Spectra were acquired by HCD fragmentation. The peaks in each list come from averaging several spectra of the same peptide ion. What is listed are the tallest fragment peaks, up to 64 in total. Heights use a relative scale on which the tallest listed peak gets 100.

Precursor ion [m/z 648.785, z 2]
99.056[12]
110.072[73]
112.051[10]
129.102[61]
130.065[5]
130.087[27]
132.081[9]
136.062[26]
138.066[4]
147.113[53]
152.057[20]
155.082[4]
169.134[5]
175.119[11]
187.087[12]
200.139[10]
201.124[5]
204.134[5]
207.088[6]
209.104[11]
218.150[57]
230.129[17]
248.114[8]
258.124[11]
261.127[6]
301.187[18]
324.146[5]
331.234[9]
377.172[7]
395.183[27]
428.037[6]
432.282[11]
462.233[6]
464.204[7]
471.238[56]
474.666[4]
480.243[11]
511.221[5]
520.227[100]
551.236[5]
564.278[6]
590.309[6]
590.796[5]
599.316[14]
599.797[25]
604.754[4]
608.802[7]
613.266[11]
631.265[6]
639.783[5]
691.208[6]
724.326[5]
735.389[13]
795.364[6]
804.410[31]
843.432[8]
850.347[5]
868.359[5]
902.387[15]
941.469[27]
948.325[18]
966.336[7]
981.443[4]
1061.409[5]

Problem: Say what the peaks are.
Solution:
- 147.113: y1
- 218.150: y2
- 331.234: y3
- 432.282: y4
- 735.389: y7
- 902.387: y8
- 520.227: y9++
- 613.266: y10++
- 258.124: b2
- 395.183: b3
- 966.336: b8
- 129.102: y1-H2O
- 130.087: y1-NH3
- 200.139: y2-H2O
- 201.124: y2-NH3
- 804.410: y8-H3PO4
- 941.469: y9-H3PO4
- 471.238: y9-H3PO4++
- 511.221: y9-H2O++
- 564.278: y10-H3PO4++
- 604.754: y10-NH3++
- 377.172: b3-H2O
- 464.204: b4-H3PO4
- 551.236: b5-H3PO4
- 868.359: b8-H3PO4
- 948.325: b8-H2O
- 474.666: b8-H2O++
- 981.443: b9-H3PO4
- 1061.409: b9-H2O
- 230.129: a2
- 599.797: precursor-H3PO4++
- 639.783: precursor-H2O++
- 324.146: int WH
- 110.072: Imm-H

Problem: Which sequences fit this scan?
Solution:
#1 AWHS[Phospho]SSETIAK - probable

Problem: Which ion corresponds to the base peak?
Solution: m/z 520.227 is y9++: the last 9 residues (HSSSETIAK), charge 2+.